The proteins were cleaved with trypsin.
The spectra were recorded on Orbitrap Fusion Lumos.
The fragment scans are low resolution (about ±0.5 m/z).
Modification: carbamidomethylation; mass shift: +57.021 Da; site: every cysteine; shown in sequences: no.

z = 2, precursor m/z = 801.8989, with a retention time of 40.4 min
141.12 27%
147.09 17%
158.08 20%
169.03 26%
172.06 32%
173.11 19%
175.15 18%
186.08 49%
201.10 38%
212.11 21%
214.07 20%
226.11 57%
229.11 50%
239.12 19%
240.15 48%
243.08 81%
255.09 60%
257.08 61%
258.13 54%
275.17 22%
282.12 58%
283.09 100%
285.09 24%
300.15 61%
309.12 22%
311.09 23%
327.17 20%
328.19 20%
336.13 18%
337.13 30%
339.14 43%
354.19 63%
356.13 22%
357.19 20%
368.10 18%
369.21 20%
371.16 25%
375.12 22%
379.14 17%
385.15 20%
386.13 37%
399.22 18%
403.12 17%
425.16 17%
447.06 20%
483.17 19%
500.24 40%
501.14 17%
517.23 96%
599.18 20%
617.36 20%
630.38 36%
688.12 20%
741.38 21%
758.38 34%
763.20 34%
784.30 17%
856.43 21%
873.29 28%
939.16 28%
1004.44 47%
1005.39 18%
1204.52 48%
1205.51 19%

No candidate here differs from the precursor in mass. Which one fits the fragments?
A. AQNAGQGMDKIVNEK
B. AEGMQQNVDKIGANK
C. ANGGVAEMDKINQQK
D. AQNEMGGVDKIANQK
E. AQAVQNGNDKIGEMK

ANGGVAEMDKINQQK, choice C. Count the b and y ions that match: 6 for A, 5 for B, 14 for C, 3 for D and 3 for E.

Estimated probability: 0.99
Fragment matches:
m/z 283.09: b4-NH3
m/z 517.23: y4
m/z 243.08: b3
m/z 257.08: y2-H2O
m/z 300.15: b4
m/z 282.12: b4-H2O
m/z 226.11: b3-NH3
m/z 186.08: b2
m/z 1204.52: y10
m/z 1004.44: y8
m/z 500.24: y4-NH3
m/z 630.38: y5
m/z 758.38: y6
m/z 169.03: b2-NH3
m/z 371.16: a5
m/z 275.17: y2
m/z 856.43: y7-NH3
m/z 741.38: y6-NH3
m/z 385.15: y3-H2O
m/z 599.18: b7
m/z 158.08: a2
m/z 1205.51: y10 isotope
m/z 1005.39: y8 isotope
m/z 399.22: b5
m/z 147.09: y1
m/z 501.14: y4-NH3 isotope
m/z 403.12: y3